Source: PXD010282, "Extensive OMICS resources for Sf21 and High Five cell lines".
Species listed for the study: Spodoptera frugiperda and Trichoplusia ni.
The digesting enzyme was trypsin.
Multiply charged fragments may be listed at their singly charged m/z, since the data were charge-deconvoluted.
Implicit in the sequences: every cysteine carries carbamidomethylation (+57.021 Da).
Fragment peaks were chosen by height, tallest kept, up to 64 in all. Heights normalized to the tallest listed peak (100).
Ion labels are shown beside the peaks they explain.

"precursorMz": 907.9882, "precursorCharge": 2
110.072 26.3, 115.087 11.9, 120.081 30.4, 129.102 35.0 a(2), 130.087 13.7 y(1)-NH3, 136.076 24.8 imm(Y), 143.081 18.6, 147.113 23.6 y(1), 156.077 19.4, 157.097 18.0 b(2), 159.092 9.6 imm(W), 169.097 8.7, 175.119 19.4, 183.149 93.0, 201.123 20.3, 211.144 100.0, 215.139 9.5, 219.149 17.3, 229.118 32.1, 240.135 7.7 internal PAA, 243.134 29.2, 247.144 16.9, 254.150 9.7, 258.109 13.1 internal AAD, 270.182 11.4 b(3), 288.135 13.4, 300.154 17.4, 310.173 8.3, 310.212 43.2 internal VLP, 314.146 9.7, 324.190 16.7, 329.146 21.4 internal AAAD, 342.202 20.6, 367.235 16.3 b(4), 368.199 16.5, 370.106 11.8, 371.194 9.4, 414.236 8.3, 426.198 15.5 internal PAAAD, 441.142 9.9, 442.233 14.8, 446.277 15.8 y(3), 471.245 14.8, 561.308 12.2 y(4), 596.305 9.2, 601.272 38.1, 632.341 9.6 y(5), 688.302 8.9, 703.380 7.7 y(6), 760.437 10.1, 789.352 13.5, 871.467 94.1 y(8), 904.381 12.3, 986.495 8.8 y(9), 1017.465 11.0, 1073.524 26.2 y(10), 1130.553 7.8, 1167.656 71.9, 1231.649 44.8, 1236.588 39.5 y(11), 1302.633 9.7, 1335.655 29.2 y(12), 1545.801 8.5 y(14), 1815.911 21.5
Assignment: GVLPIVYSDPAAADWLK
Conf.: 99%
Mass error: +0.2 ppm; Intensity explained: 36%; Cleavages seen: 13 of 16; Taxon: Spodoptera frugiperda; Order not fixed by the main ion series: G1-V2, P10-A11, W15-L16